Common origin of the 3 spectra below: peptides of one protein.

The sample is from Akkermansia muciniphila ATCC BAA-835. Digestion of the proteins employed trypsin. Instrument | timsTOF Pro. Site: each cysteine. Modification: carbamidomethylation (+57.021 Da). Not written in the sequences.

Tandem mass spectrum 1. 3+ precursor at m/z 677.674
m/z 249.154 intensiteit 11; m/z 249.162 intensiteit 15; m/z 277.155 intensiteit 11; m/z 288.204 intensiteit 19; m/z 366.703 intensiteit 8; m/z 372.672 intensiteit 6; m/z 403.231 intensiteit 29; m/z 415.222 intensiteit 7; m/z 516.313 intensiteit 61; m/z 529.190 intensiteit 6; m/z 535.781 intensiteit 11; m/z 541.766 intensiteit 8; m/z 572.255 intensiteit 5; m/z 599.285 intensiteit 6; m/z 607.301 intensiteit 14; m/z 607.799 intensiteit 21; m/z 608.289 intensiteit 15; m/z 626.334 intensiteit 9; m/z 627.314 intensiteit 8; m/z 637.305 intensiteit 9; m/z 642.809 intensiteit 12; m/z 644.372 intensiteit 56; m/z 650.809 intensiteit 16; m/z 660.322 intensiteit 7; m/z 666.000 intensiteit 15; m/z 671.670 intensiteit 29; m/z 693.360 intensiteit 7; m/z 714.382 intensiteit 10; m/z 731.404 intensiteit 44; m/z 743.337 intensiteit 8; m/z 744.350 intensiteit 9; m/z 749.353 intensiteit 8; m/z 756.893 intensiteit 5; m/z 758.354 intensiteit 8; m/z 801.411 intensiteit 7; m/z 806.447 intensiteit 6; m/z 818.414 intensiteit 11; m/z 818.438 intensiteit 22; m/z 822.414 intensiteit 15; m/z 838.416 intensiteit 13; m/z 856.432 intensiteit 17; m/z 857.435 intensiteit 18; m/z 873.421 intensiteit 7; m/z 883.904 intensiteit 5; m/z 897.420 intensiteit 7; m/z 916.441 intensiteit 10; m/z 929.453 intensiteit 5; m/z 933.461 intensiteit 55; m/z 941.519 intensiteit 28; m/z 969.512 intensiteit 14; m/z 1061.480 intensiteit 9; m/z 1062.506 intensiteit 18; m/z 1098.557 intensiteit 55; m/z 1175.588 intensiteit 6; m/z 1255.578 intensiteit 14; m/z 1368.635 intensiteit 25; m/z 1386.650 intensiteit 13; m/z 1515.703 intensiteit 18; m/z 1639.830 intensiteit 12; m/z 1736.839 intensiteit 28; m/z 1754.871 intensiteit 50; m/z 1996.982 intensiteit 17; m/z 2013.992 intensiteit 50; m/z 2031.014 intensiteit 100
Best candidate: YLNQHSLLEDSSQLDLR 0.99
Fragment matches: {"a2": 249.162, "b2": 277.155, "y2": 288.204, "y3": 403.231, "y4": 516.313, "b10(2+)": 607.301, "y5": 644.372, "b11(2+)": 650.809, "precursor-18(3+)": 671.670, "y6-17": 714.382, "y6": 731.404, "b6": 743.337, "b13-18(2+)": 749.353, "y13(2+)": 756.893, "b13(2+)": 758.354, "y7-17": 801.411, "y7": 818.438, "b7-18": 838.416, "b7": 856.432, "b7 13C": 857.435, "y8-17": 916.441, "y8": 933.461, "a8": 941.519, "b8": 969.512, "y9": 1062.506, "b9": 1098.557, "y10": 1175.588, "b13": 1515.703, "y15-18": 1736.839, "y15": 1754.871, "precursor": 2031.014}

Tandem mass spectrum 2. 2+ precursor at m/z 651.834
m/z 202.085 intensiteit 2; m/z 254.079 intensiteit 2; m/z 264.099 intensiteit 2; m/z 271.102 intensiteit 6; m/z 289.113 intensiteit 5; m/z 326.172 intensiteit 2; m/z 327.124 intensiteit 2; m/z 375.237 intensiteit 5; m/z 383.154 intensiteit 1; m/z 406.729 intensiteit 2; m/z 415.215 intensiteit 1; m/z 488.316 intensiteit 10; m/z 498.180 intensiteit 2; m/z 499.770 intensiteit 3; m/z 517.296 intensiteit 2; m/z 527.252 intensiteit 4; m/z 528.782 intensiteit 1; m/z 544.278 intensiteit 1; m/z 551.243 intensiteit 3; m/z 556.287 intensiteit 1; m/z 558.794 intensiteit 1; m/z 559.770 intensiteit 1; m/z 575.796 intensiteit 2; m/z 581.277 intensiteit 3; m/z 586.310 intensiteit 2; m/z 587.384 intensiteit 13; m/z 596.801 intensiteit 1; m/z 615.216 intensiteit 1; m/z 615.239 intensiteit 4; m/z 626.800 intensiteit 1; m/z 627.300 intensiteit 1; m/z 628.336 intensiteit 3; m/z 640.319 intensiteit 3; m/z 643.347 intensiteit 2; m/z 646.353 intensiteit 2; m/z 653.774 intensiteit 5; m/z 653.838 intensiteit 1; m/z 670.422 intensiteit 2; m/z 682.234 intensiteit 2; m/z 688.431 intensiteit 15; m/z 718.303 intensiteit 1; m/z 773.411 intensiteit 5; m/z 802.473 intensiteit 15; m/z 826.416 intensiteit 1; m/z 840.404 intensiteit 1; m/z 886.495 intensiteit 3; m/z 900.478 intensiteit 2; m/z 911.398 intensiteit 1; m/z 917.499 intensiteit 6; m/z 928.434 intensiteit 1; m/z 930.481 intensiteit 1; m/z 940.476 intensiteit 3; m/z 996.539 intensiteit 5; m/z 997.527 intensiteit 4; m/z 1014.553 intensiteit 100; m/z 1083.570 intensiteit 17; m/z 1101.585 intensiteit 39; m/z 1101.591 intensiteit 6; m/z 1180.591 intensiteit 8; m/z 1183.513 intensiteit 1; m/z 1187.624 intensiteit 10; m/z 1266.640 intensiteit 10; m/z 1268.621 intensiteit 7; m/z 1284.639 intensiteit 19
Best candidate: NSSPDNTVLLSR 0.99
Fragment matches: {"b2": 202.085, "b3-18": 271.102, "b3": 289.113, "y3": 375.237, "y4": 488.316, "y5": 587.384, "b6": 615.239, "y6-18": 670.422, "y6": 688.431, "y7": 802.473, "y8-17": 900.478, "b9-17": 911.398, "y8": 917.499, "b9": 928.434, "y9-18": 996.539, "y9-17": 997.527, "y9": 1014.553, "y10-18": 1083.570, "y10": 1101.591}
Likely also present: ITEALQQAGLEK/2 at m/z 650.86, with b4 415.215, y5 517.296, y7 773.411, y8 886.495, y11 1187.624

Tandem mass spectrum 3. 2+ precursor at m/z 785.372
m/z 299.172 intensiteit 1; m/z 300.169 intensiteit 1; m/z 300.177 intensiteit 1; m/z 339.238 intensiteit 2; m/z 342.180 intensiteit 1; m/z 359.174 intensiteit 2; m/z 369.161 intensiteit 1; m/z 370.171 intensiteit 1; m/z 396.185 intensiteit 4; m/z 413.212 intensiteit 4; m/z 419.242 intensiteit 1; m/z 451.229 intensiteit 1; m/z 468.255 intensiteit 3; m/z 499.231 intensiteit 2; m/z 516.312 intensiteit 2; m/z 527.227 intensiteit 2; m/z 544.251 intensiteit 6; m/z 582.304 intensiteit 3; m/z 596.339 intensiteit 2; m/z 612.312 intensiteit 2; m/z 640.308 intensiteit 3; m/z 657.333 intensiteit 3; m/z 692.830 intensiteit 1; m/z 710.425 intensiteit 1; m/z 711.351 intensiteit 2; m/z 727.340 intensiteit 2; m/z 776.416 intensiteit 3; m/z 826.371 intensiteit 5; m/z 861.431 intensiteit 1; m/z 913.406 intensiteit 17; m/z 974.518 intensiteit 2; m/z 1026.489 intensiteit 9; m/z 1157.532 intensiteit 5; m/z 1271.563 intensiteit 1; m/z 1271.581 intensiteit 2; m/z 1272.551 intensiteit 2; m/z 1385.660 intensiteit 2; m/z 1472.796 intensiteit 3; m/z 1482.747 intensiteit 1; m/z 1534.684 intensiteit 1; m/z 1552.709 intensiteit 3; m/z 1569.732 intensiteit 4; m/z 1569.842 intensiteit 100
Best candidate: ANINMLSDEYMLR 0.99
Fragment matches: {"b3": 299.172, "int(INM)": 359.174, "b4-17": 396.185, "b4": 413.212, "y3": 419.242, "b5-17": 527.227, "b5": 544.251, "y4": 582.304, "b6-17": 640.308, "b6": 657.333, "y11(2+)": 692.830, "y5": 711.351, "b7-17": 727.340, "y6": 826.371, "y7": 913.406, "y8": 1026.489, "y9": 1157.532, "y10": 1271.581, "precursor": 1569.732}

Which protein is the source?
Organic solvent tolerance protein OstA-like protein (Amuc_1439, B2UKY8).

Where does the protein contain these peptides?
ANINMLSDEYMLR (358-370), NSSPDNTVLLSR (380-391), YLNQHSLLEDSSQLDLR (704-720).

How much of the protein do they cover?
The covered part amounts to 42 of 795 residues (5%).